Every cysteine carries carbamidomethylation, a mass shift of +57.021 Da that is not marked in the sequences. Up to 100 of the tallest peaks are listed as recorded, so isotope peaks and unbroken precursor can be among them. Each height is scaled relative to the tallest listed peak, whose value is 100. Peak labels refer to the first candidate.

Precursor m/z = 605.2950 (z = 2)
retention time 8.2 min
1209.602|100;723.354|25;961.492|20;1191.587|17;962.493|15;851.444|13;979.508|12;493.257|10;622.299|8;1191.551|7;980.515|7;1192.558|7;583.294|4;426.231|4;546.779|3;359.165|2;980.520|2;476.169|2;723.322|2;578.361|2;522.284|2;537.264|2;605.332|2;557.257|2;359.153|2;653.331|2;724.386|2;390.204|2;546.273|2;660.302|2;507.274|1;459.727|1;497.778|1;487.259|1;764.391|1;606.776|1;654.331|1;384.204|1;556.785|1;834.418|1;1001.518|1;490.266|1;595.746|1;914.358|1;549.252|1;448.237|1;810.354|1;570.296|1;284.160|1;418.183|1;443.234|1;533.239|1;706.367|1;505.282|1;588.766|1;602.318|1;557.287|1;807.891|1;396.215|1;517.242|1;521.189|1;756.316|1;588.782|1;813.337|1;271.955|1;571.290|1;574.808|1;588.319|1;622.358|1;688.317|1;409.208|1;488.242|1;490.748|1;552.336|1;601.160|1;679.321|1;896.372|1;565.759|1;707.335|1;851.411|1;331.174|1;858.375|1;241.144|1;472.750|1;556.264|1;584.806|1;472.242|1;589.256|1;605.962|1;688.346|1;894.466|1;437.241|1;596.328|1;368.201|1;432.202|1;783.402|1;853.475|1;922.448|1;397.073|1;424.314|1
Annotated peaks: 493.26 [y4], 622.30 [y5], 723.35 [y6], 851.44 [y7], 426.23 [y7^2], 979.51 [y8], 490.27 [y8^2], 359.15 [b3], 487.26 [b4], 834.42 [y7-NH3], 961.49 [y8-H2O], 546.27 [y9-NH3^2], 570.30 [b5-H2O], 571.29 [b5-NH3], 1209.60 [p], 962.49 [y8-H2O M+1], 980.52 [y8 M+1], 980.52 [y8 M+1]
Ranking:
#1 TEQKTEGFNR: 0.99
Molecular formula: C50H80N16O19; Theoretical neutral mass: 1208.5786 Da; Share of listed intensity explained: 63%; Cleavages seen: 5 of 9; Organism: Arabidopsis thaliana; Residues whose order the peaks leave open: T1-E2, G7-R10

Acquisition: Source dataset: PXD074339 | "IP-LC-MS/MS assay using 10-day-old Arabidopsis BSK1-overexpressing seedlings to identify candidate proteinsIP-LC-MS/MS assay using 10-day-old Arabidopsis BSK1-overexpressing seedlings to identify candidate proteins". The sample under study is from Arabidopsis thaliana. Experimental condition: material: seedlings; time: 10 days; extract: anti-GFP immunoprecipitation. Protein cleavage by trypsin. Spectra from timsTOF Pro, fragmentation method CID.